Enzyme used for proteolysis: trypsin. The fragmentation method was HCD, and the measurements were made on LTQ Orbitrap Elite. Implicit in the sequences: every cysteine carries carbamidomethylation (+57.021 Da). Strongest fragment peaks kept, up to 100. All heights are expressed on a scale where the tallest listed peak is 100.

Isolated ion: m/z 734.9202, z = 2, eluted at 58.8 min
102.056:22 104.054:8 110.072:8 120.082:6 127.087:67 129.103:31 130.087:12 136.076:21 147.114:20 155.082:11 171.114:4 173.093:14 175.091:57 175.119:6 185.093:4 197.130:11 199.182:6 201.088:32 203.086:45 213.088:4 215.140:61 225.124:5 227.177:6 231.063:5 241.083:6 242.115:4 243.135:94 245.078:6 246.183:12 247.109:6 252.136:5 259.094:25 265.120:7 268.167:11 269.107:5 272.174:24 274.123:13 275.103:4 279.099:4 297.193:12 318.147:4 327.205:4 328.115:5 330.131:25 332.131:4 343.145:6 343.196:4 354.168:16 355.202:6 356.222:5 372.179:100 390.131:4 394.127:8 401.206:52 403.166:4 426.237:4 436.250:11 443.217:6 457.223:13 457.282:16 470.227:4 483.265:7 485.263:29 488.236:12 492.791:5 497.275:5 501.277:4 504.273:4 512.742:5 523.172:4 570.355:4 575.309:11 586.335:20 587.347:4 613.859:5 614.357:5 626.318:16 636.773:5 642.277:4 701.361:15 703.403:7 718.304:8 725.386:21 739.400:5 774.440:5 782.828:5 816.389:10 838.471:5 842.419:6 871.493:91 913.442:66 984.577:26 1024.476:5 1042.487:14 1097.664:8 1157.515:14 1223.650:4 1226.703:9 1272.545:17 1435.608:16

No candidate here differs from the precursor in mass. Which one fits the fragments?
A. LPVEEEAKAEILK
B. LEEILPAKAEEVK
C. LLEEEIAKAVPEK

Choice B (LEEILPAKAEEVK). Matched fragment ions of the b and y series: 1 for A, 17 for B and 6 for C.

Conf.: 0.99
Ion assignments:
mz,ion
102.056,imm E
129.103,y1-18
130.087,y1-17
147.114,y1
215.140,a2
225.124,b2-18
243.135,b2
246.183,y2
297.193,PAK internal
330.131,AEE internal
343.196,y6-18^2
354.168,b3-18
356.222,EIL internal
372.179,b3
436.250,y8^2
485.263,b4
492.791,y9^2
497.275,PAKAE internal
504.273,y4
575.309,y5
613.859,y11^2
614.357,y11^2 13C
626.318,PAKAEE internal
703.403,y6
774.440,y7
871.493,y8
984.577,y9
1097.664,y10
1223.650,b11
1226.703,y11